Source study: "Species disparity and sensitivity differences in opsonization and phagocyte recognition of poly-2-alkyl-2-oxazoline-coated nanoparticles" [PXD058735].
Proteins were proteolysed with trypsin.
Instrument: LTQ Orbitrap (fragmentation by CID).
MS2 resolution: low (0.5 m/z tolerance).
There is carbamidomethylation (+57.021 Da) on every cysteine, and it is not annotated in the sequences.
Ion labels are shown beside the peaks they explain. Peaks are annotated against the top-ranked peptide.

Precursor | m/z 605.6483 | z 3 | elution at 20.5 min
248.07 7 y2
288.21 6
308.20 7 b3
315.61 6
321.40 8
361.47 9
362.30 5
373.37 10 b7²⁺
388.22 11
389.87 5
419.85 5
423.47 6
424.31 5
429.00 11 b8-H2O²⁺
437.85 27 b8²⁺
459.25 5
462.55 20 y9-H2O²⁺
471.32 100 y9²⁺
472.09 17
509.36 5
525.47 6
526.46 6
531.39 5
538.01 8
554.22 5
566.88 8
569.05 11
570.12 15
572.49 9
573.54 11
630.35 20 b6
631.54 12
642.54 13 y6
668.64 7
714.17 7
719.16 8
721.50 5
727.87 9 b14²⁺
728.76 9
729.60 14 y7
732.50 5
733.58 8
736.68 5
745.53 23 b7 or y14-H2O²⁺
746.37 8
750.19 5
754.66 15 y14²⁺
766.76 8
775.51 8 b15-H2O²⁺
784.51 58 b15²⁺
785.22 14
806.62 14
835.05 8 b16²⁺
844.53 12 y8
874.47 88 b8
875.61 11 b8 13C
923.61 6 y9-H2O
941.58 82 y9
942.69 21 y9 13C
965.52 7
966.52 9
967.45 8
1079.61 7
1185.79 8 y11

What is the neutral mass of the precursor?
In daltons, 1813.923, from (m/z − 1.00728) × 3.

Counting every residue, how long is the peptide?
17 residues long.

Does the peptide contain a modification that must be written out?
No, there is none to report.

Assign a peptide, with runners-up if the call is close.
AHVPPQDEPDSPALLTK, 0.99

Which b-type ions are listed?
b3, b6, b7, b8, b14, b15 and b16.

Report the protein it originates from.
Apolipoprotein C-II (APOC2, F6PSJ3, Sus scrofa), residues 59 to 75; it is shared, with other genes numbering 1.

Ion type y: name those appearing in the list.
y2, y6, y7, y8, y9, y11 and y14.